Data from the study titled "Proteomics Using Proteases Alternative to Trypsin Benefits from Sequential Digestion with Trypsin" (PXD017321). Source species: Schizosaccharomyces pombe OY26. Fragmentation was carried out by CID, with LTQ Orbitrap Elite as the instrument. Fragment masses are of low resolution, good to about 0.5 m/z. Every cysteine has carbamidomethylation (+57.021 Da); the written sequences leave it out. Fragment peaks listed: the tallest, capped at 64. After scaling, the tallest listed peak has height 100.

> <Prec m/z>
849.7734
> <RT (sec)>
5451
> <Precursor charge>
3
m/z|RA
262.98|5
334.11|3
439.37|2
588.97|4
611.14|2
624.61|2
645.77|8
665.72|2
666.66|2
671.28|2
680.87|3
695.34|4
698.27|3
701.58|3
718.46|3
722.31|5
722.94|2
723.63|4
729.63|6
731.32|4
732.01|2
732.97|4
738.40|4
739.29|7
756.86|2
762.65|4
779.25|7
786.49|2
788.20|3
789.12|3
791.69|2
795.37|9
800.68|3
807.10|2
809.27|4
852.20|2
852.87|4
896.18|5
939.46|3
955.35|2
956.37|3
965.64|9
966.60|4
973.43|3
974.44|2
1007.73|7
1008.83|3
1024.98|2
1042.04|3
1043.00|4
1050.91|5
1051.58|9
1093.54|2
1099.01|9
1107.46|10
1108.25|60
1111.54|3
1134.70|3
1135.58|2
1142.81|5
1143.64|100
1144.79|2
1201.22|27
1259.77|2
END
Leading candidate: SSVHTILINPNIATIQSSHSLADE
Estimated confidence: high
Modifications: none
Formula: C109H179N31O39
Calculated mass: 2546.2976 Da
Intensity explained: 16%
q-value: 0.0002
Residues whose order the peaks leave open: S1-L7, I8-N9, P10-A13, T14-I15, S20-L21, D23-E24
Ion assignments: [(262.98, "y2"), (334.11, "y3"), (671.28, "y6"), (973.43, "y9"), (738.40, "b7"), (965.64, "b9"), (680.87, "b13 2+"), (788.20, "b15 2+"), (852.20, "b16 2+"), (1007.73, "b19 2+"), (1107.46, "b21 2+"), (956.37, "y9-NH3"), (1099.01, "b21-H2O 2+ or b21-NH3 2+"), (966.60, "b9 13C"), (974.44, "y9 13C")]